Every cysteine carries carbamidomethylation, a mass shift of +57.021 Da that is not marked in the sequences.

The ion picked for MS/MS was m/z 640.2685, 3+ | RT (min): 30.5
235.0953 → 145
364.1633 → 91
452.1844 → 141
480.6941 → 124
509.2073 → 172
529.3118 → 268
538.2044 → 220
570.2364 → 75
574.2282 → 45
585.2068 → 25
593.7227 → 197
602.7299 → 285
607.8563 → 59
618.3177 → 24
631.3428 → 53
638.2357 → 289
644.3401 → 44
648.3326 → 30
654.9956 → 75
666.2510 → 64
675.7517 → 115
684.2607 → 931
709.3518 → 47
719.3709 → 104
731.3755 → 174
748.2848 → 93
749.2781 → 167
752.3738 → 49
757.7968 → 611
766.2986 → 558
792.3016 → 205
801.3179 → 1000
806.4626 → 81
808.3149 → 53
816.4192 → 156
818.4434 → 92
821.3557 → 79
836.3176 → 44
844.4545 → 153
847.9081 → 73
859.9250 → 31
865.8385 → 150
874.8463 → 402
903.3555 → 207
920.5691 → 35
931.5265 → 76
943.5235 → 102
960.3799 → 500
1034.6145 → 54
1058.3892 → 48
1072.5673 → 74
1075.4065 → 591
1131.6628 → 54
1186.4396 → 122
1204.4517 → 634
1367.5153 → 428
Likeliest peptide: GLFSFYEDGHQECCR[Methyl] [75%]; or GLFSFYEDGHQE[Methyl]CCR [15%]
Observed mass: 1917.784 Da
Peak labels for the first candidate:
235.0953 → 145 = n/a
364.1633 → 91 = n/a
452.1844 → 141 = y6(2+)
480.6941 → 124 = y7(2+)
509.2073 → 172 = n/a
529.3118 → 268 = n/a
538.2044 → 220 = y8(2+)
570.2364 → 75 = n/a
574.2282 → 45 = n/a
585.2068 → 25 = n/a
593.7227 → 197 = y9-H2O(2+)
602.7299 → 285 = y9(2+)
607.8563 → 59 = n/a
618.3177 → 24 = n/a
631.3428 → 53 = n/a
638.2357 → 289 = y4
644.3401 → 44 = n/a
648.3326 → 30 = n/a
654.9956 → 75 = n/a
666.2510 → 64 = n/a
675.7517 → 115 = y10-NH3(2+)
684.2607 → 931 = y10(2+)
709.3518 → 47 = n/a
719.3709 → 104 = n/a
731.3755 → 174 = n/a
748.2848 → 93 = y5-H2O
749.2781 → 167 = y5-NH3
752.3738 → 49 = n/a
757.7968 → 611 = y11(2+)
766.2986 → 558 = y5
792.3016 → 205 = y12-H2O(2+)
801.3179 → 1000 = y12(2+)
806.4626 → 81 = n/a
808.3149 → 53 = n/a
816.4192 → 156 = n/a
818.4434 → 92 = n/a
821.3557 → 79 = n/a
836.3176 → 44 = n/a
844.4545 → 153 = n/a
847.9081 → 73 = n/a
859.9250 → 31 = n/a
865.8385 → 150 = b14(2+)
874.8463 → 402 = y13(2+)
903.3555 → 207 = y6
920.5691 → 35 = n/a
931.5265 → 76 = n/a
943.5235 → 102 = n/a
960.3799 → 500 = y7
1034.6145 → 54 = n/a
1058.3892 → 48 = y8-NH3
1072.5673 → 74 = n/a
1075.4065 → 591 = y8
1131.6628 → 54 = n/a
1186.4396 → 122 = y9-H2O
1204.4517 → 634 = y9
1367.5153 → 428 = y10

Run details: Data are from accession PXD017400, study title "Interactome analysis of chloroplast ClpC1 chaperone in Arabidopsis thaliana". Derived from Arabidopsis thaliana. Sample conditions: material: rosette leaf, StrepTactin affinity eluate. The proteins were cleaved with trypsin. For these measurements the instrument was Q Exactive.